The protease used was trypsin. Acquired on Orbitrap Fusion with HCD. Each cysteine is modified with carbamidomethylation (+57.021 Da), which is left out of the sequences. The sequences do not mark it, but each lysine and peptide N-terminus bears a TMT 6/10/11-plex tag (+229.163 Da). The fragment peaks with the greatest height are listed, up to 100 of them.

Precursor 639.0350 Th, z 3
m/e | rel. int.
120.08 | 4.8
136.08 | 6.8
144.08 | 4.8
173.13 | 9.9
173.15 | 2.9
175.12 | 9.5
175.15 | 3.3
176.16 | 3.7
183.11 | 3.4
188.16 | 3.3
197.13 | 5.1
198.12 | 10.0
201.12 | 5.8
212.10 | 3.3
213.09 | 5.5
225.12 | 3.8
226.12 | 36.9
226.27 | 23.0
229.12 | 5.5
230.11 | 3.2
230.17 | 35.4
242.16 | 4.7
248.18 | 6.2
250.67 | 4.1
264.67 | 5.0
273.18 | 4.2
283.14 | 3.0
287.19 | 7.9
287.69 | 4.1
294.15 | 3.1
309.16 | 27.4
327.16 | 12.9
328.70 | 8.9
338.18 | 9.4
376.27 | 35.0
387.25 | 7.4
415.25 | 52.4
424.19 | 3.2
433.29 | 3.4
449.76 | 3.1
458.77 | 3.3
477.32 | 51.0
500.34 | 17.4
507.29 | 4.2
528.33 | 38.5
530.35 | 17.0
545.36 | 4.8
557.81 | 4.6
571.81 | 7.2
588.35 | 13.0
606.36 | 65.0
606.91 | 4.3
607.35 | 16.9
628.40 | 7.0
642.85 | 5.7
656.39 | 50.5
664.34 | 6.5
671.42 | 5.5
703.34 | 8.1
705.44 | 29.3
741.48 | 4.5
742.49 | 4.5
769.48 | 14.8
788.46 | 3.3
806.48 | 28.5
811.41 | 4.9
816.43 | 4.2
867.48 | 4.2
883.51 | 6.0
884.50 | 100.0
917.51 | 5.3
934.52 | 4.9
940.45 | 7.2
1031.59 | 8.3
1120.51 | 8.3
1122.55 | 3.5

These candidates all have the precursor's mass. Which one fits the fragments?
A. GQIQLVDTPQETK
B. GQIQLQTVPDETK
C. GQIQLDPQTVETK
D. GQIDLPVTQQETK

Best fit: C

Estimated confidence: very high, 99%
Fragment assignments: b6 884.50, y3 606.36, b2 415.25, y2 477.32, b4 656.39, b3 528.33, internal-PQ 226.12, whole tag 230.17, y1 376.27, y4 705.44, y5 806.48, internal-PQT-H2O 309.16, a3 500.34, b5 769.48, y3-H2O 588.35, internal-PQT 327.16, internal-PQ-CO 198.12, internal-TV-CO 173.13, y7 1031.59, b1 287.19, a2 387.25, internal-TV 201.12, internal-LD 229.12, internal-DP 213.09, y6-NH3 917.51, a5 741.48, b6-NH3 867.48, y7-H2O++ 507.29, internal-TV-H2O 183.11, internal-QT-H2O 212.10, y6-H2O++ 458.77, y5-H2O 788.46, internal-QT 230.11